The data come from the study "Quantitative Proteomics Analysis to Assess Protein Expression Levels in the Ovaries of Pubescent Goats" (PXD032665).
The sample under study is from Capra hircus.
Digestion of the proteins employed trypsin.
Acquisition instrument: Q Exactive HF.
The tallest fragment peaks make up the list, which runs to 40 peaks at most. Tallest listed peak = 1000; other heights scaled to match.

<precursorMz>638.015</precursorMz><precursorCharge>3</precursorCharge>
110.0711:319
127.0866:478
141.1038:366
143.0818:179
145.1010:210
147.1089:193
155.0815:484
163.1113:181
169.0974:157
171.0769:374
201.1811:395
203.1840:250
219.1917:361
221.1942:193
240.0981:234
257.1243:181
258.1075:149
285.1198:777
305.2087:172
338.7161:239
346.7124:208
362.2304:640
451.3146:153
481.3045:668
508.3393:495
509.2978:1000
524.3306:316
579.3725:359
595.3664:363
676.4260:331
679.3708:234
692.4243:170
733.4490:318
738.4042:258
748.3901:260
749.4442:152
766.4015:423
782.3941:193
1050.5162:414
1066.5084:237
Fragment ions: 451.3146 y1 +K(+304.21) | 508.3393 y2 +G | 579.3725 y3 +A | 692.4243 y4 +P(+15.99) | 346.7124 y4^2 | 749.4442 y5 +G | 362.2304 b1 +(+304.21)-G | 509.2978 b2 +F | 679.3708 b4 +P(+15.99)G | 766.4015 b5 +S | 1050.5162 b8 +P(+15.99)GN | 748.3901 b5-H2O | 481.3045 a2 | 738.4042 a5 | 240.0981 internal-P(+15.99)GS-H2O | 258.1075 internal-P(+15.99)GS | 285.1198 internal-P(+15.99)GN
Rank 1: (+304.21)-GFP(+15.99)GSP(+15.99)GNIGP(+15.99)AGK(+304.21) [moderate, 75%]
Precursor neutral mass: 1911.023 Da